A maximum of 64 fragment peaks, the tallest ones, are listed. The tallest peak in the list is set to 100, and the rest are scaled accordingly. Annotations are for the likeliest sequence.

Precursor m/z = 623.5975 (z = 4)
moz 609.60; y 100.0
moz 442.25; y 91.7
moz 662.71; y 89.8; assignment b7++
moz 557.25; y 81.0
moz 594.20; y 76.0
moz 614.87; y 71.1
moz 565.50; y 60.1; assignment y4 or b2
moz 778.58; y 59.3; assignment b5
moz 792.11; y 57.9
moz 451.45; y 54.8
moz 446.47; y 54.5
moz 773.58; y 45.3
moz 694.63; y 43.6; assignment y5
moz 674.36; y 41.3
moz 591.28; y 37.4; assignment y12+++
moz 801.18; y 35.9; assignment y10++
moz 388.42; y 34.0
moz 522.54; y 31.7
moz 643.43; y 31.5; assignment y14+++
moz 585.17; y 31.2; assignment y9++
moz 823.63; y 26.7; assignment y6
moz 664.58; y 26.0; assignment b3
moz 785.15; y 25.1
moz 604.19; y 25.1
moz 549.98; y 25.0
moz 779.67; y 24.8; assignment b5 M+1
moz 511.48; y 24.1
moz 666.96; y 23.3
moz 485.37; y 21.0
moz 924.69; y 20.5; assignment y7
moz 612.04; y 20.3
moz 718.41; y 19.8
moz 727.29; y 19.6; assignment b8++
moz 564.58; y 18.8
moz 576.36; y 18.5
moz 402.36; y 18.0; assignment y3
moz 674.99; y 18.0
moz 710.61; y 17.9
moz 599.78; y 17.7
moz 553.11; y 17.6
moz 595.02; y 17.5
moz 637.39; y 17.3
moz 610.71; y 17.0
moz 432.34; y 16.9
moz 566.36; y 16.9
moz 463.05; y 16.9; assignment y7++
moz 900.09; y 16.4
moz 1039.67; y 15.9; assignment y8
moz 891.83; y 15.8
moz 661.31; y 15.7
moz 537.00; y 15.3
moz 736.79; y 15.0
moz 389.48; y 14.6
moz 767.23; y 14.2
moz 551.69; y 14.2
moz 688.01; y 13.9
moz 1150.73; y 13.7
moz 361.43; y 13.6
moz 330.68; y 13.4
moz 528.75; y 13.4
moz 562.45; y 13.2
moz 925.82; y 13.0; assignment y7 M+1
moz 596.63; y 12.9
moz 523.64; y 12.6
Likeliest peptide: [+304.2071]-IFVGGIK[+304.2071]EDTEEYNLR
How sure: 99%
Modifications: a TMTpro tag on the N-terminus and a TMTpro tag on K7; Chemical formula: C100[13C]14H181N23[15N]4O34; Monoisotopic mass: 2490.3615 Da; Bonds covered: 11 of 15; From protein: Heterogeneous nuclear ribonucleoprotein A3 (HNRNPA3, P51991); Protein positions: 128-143; Neutral mass: 2490.361 Da

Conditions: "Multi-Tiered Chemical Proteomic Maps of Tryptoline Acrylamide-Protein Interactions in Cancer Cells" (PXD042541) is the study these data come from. Sample: Homo sapiens. Conditions of this sample: strain: Ramos; material: cells. Digestion enzyme: trypsin. Fragmentation type: CID. Expect fragment mass errors of up to 0.5 m/z.